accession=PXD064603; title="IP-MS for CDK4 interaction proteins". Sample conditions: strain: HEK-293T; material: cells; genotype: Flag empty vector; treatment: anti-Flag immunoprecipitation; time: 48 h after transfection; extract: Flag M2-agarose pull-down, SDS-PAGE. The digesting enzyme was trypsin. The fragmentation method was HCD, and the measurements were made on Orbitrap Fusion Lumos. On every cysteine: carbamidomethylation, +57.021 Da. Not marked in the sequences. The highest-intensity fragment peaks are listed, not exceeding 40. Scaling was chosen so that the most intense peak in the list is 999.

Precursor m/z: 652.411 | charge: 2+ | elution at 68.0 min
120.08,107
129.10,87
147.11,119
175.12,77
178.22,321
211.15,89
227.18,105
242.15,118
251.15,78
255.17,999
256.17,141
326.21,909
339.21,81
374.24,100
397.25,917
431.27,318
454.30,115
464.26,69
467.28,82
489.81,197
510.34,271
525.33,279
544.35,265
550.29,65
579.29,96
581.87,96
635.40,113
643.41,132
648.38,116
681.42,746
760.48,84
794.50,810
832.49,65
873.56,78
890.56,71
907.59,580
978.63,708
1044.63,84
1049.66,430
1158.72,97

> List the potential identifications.
(fo)-ILAAILHLGNLK
Match probability: 90%

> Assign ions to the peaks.
y1-H2O (129.10); y1 (147.11); a2 (227.18); int(LH) (251.15); b2 (255.17); b3 (326.21); y3 (374.24); b4 (397.25); y4 (431.27); y8++ (454.30); y9++ (489.81); b5 (510.34); y10++ (525.33); y5 (544.35); y11++ (581.87); parent-H2O++ (643.41); y6 (681.42); b7 (760.48); y7 (794.50); b8 (873.56); y8-NH3 (890.56); y8 (907.59); y9 (978.63); b10 (1044.63); y10 (1049.66)

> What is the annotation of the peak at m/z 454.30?
The peak at m/z 454.30 is assigned to y8++, which represents the last 8 residues (ILHLGNLK), charge 2+.

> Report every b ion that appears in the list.
b2, b3, b4, b5, b7, b8 and b10.